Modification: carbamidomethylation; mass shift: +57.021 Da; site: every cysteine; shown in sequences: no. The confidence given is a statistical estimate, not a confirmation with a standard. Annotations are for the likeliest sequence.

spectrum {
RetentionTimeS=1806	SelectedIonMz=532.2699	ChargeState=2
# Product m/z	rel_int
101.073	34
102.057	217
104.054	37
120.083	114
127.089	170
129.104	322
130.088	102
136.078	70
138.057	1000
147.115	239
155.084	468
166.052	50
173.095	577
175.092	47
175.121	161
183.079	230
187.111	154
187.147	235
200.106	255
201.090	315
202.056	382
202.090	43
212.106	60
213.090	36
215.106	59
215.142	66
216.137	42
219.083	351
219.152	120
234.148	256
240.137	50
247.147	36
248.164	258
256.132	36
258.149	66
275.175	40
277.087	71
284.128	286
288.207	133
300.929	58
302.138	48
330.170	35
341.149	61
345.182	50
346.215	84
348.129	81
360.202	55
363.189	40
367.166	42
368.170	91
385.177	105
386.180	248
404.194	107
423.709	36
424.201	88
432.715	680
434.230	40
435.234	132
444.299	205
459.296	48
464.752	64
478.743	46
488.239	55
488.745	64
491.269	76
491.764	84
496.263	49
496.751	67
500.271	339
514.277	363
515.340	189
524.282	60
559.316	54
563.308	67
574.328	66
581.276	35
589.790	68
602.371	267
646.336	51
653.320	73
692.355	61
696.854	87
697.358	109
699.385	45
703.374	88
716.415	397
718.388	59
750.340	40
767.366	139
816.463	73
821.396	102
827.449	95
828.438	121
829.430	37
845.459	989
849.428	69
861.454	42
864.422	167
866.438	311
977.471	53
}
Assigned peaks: 175.12 y1+, 288.21 y2+, 444.30 y4+, 515.34 y5+, 602.37 y6+, 716.42 y7+, 845.46 y8+, 496.75 y9++, 219.08 b2+, 348.13 b3+, 699.39 y7-NH3+, 827.45 y8-H2O+, 828.44 y8-NH3+, 464.75 y9-CH4SO++, 488.24 y9-NH3++, 155.08 b2-CH4SO+, 284.13 b3-CH4SO+, 500.27 precursor-CH4SO++, 102.06 E immonium, 104.05 M immonium, 488.75 y9-NH3++ isotope
Possible identities: {"AM(+15.99)ENSAGVLR": "99%"}
Modifications: oxidation on M2; Elemental formula: C42H74N14O16S; Precursor error: +11.7 ppm; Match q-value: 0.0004; Species: Brochothrix thermosphacta; Observed mass: 1062.525 Da; Residues the ladder does not order: G7-V8
Likely interfering peptide: AETLDNKEESLESK, 3+, precursor 531.60. Ions: 147.12 y1+, 201.09 b2+, 234.15 y2+, 302.14 b3+, 563.31 y5+, 692.36 y6+, 821.40 y7+

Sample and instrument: Conditions of this sample: material: bacterial cells; medium: meat simulation medium; time: exponential growth phase. The protease used was trypsin. Data were collected with HCD fragmentation on Q Exactive HF-X.